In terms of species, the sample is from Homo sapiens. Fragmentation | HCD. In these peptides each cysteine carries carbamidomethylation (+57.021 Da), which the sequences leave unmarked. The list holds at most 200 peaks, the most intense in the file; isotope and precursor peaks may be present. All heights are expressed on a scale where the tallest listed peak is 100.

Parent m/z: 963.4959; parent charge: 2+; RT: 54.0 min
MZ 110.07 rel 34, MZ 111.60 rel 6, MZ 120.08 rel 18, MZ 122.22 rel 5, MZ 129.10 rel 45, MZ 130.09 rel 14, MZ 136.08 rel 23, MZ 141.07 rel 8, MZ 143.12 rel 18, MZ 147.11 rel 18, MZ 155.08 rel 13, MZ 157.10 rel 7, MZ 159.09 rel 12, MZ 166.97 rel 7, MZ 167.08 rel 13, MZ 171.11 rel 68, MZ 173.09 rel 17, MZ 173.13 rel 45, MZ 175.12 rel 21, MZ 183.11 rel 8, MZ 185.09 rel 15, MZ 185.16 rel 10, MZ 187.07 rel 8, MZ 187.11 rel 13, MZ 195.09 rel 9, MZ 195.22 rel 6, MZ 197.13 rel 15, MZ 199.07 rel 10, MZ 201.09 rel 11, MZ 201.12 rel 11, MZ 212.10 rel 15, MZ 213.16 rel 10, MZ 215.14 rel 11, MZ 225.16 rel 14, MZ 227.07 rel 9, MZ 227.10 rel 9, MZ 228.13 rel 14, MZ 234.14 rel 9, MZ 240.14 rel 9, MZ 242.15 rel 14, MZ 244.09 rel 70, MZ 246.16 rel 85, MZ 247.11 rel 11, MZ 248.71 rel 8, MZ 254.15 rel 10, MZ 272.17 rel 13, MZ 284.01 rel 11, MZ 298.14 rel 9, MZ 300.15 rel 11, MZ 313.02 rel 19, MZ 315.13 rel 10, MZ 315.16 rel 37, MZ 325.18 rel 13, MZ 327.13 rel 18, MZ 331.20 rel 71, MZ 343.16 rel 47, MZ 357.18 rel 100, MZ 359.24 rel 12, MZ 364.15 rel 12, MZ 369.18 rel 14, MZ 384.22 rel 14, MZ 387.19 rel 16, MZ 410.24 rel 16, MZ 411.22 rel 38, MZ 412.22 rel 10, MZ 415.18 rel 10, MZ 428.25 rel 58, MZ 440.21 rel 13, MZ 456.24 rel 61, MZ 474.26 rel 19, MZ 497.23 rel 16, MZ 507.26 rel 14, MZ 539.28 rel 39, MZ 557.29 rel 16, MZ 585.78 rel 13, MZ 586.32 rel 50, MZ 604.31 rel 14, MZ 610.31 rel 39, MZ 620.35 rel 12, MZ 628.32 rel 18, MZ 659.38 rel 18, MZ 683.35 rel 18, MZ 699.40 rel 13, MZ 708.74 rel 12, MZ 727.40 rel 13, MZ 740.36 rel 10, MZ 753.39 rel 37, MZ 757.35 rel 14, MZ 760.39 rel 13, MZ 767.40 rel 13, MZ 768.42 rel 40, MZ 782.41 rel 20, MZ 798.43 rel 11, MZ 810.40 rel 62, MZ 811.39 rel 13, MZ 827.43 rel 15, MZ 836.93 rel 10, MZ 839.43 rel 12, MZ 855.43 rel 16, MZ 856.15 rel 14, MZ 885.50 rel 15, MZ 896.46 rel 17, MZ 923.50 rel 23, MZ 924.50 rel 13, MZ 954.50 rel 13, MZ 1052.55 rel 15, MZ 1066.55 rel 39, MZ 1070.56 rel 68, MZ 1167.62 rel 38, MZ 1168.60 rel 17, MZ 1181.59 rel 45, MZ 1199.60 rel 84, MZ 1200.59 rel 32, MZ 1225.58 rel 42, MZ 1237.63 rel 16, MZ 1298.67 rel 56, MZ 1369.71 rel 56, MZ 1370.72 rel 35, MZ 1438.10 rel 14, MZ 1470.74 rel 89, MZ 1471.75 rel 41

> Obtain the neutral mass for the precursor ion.
(m/z − 1.00728) × 2 = 1924.977 Da.

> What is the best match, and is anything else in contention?
LGADVTAVEFLGHVGGVGID (confident, 99%)

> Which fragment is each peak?
| m/z | ion |
|---|---|
| 753.39 | y8 |
| 810.40 | y9 |
| 923.50 | y10 |
| 1070.56 | y11 |
| 1199.60 | y12 |
| 1298.67 | y13 |
| 1369.71 | y14 |
| 1470.74 | y15 |
| 171.11 | b2 |
| 242.15 | b3 |
| 357.18 | b4 |
| 456.24 | b5 |
| 557.29 | b6 |
| 628.32 | b7 |
| 727.40 | b8 |
| 1052.55 | y11-H2O |
| 1181.59 | y12-H2O |
| 539.28 | b6-H2O |
| 610.31 | b7-H2O |
| 143.12 | a2 |
| 428.25 | a5 |
| 699.40 | a8 |
| 954.50 | parent-H2O^2 |
| 244.09 | internal-GAD |
| 300.15 | internal-AVE |
| 343.16 | internal-GADV |
| 387.19 | internal-ADVT |
| 110.07 | imm H |
| 120.08 | imm F |
| 924.50 | y10 isotope |
| 1370.72 | y14 isotope |
| 1471.75 | y15 isotope |

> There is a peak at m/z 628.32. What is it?
The ion at m/z 628.32 is b7, corresponding to the first 7 residues (LGADVTA), charge 1+.

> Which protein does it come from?
Dihydrolipoyl dehydrogenase, mitochondrial (DLD, P09622), residues 235 to 254.

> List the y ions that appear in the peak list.
y8, y9, y10, y11, y12, y13, y14 and y15.

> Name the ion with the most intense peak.
What appears at m/z 357.18 is b4, namely the first 4 residues (LGAD), charge 1+.